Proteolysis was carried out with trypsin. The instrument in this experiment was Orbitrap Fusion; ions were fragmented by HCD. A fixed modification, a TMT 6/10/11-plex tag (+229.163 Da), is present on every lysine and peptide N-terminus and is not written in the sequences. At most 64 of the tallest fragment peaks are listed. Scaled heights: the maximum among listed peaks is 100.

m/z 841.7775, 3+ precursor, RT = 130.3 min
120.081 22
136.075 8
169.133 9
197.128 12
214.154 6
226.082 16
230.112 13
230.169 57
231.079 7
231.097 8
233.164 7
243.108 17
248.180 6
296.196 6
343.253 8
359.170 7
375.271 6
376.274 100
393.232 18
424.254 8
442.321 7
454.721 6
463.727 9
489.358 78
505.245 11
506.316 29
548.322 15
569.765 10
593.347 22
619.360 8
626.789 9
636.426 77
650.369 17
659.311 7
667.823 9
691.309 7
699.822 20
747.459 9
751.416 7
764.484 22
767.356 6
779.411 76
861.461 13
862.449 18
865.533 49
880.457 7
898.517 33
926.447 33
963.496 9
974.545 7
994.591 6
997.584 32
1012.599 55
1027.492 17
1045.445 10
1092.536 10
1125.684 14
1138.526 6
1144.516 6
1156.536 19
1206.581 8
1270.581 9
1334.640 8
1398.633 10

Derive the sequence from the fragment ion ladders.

The precursor at m/z 841.7775, charge 3+, has a neutral mass of 2522.311 Da.

The y series is read from the C-terminus and starts from water plus a proton (19.018):
y1 376.274: +357.256 = K(+229.16)
y2 489.358: +113.084 = L/I
y3 636.426: +147.068 = F
y4 764.484: +128.058 = Q
y5 865.533: +101.049 = T
y6 1012.599: +147.066 = F
y7 1125.684: +113.085 = L/I
Subtract the last y ion from the whole peptide (MH+): 1397.63 = a stretch that the mass alone does not identify

b series, N-terminal residue first, counted from a proton (1.007):
b1 393.232: +392.225 = Y with the terminal +229.16
b2 506.316: +113.084 = L/I
b3 593.347: +87.031 = S
b4 650.369: +57.022 = G
b5 779.411: +129.042 = E
b6 926.447: +147.036 = M(+15.99)
b7 1027.492: +101.045 = T
b8 1156.536: +129.044 = E
b9 1270.581: +114.045 = N
b10 1398.633: +128.052 = Q

Calculated mass 2522.313 Da; matched peptide YLSGEM(+15.99)TENQIFTQFLK. The steps do not tell L from I, so the letters chosen there are not shown by the ladders.

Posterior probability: 0.99
Peak annotations: y1+ = 376.274 | y2+ = 489.358 | y3+ = 636.426 | y4+ = 764.484 | y5+ = 865.533 | y6+ = 1012.599 | y7+ = 1125.684 | b1+ = 393.232 | b2+ = 506.316 | b3+ = 593.347 | b4+ = 650.369 | b5+ = 779.411 | b6+ = 926.447 | b7+ = 1027.492 | b8+ = 1156.536 | b9+ = 1270.581 | b10+ = 1398.633 | y4-NH3+ = 747.459 | y6-H2O+ = 994.591 | b6-CH4SO+ = 862.449 | b7-CH4SO+ = 963.496 | b8-CH4SO+ = 1092.536 | b8-H2O+ = 1138.526 | b9-CH4SO+ = 1206.581 | b10-CH4SO+ = 1334.640 | a5+ = 751.416 | internal TQ = 230.112 | internal TE = 231.097 | internal NQ = 243.108 | F immonium = 120.081 | Y immonium = 136.075 | tag ion = 230.169